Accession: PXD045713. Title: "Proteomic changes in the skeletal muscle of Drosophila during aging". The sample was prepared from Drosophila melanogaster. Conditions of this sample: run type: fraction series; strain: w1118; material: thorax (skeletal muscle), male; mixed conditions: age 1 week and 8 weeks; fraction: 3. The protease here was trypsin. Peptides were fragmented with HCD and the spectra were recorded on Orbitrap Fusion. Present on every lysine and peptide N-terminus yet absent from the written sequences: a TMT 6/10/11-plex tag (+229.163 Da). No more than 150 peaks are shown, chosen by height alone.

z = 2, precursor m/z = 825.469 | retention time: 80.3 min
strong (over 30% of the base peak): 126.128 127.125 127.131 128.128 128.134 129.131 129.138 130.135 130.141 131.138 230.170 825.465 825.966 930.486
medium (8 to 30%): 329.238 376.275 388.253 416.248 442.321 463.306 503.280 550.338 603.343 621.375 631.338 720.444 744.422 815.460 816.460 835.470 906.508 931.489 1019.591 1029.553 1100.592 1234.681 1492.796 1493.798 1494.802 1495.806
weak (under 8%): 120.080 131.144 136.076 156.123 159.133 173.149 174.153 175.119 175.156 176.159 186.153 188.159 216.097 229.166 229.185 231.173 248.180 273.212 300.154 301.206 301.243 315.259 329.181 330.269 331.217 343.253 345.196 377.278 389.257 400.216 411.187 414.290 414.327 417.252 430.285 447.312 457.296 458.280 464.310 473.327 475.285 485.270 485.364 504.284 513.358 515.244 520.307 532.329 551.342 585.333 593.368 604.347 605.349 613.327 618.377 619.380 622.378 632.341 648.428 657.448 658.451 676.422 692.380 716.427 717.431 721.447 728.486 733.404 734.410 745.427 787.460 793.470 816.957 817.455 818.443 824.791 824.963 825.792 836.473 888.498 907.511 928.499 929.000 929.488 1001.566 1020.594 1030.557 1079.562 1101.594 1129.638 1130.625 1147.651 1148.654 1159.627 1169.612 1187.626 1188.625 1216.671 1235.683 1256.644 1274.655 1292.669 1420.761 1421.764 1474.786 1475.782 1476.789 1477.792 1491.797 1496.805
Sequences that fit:
1. WSQLADVASSK: 0.99
Modifications: only the fixed ones
Monoisotopic mass: 1648.9190 Da
Species: Drosophila melanogaster
Neutral mass: 1648.923 Da
Assignments: tag reporter at 126.128; tag reporter at 127.125; tag reporter at 127.131; tag reporter at 128.128; tag reporter at 128.134; tag reporter at 129.131; tag reporter at 129.138; tag reporter at 130.135; tag reporter at 130.141; tag reporter at 131.138; tag reporter at 131.144; SQ internal at 216.097; cleaved tag at 230.170; cleaved tag 13C at 231.173; LAD internal at 300.154; SQL internal at 329.181; y1 at 376.275; y1 13C at 377.278; a1 at 388.253; a1 13C at 389.257; SQLA internal at 400.216; b1 at 416.248; b1 13C at 417.252; y2 at 463.306; y2 13C at 464.310; a2 at 475.285; b2-H2O at 485.270; b2 at 503.280; b2 13C at 504.284; y3-H2O at 532.329; y3 at 550.338; y3 13C at 551.342; a3 at 603.343; a3 13C at 604.347; a3 13C2 at 605.349; b3-H2O at 613.327; y4 at 621.375; y4 13C at 622.378; b3 at 631.338; b3 13C at 632.341; a4 at 716.427; a4 13C at 717.431; y5 at 720.444; y5 13C at 721.447; b4 at 744.422; b4 13C at 745.427; a5 at 787.460; b5 at 815.460; b5 13C at 816.460; y6-NH3 at 818.443; parent^2+ at 825.465; parent^2+ 13C at 825.966; y6 at 835.470; y6 13C at 836.473; y7-H2O at 888.498; y7 at 906.508; y7 13C at 907.511; b6 at 930.486; b6 13C at 931.489; a7 at 1001.566; y8 at 1019.591; y8 13C at 1020.594; b7 at 1029.553; b7 13C at 1030.557; b8 at 1100.592; b8 13C at 1101.594; y9-H2O at 1129.638; y9-NH3 at 1130.625; y9 at 1147.651; y9 13C at 1148.654; a9 at 1159.627; b9-H2O at 1169.612; b9 at 1187.626; b9 13C at 1188.625; y10-H2O at 1216.671; y10 at 1234.681; y10 13C at 1235.683; b10-H2O at 1256.644; b10 at 1274.655